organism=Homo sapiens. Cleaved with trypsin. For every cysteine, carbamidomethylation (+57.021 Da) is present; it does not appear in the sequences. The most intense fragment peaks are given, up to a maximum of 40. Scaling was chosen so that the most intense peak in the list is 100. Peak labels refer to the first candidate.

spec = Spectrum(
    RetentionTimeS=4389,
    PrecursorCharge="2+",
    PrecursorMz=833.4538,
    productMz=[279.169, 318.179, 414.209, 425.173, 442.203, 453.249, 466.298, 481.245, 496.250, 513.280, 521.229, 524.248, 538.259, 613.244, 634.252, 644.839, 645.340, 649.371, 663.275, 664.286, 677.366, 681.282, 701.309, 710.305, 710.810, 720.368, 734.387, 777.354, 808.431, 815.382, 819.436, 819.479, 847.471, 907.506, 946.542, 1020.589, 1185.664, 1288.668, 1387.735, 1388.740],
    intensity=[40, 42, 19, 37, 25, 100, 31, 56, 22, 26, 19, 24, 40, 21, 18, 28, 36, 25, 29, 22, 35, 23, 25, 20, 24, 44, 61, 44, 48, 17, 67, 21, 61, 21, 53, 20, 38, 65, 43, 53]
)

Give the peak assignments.
279.169 is y2, 318.179 is b3, 453.249 is a4, 481.245 is b4, 649.371 is a6, 677.366 is b6, 720.368 is y7, 734.387 is b7, 819.436 is y8, 819.479 is a8, 847.471 is b8, 946.542 is b9, 1185.664 is y12, 1288.668 is b13, 1387.735 is b14, 1388.740 is b14+i

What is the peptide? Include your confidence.
1) IFGYPVGIVGNNGVLF, 99%

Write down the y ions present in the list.
y2, y7, y8 and y12.

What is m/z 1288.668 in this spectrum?
What appears at m/z 1288.668 is b13, namely the first 13 residues (IFGYPVGIVGNNG), charge 1+.

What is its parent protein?
Methylcrotonoyl-CoA carboxylase beta chain, mitochondrial (MCCC2, Q9HCC0), residues 362 to 377.

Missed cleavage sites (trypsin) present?
The peptide contains none.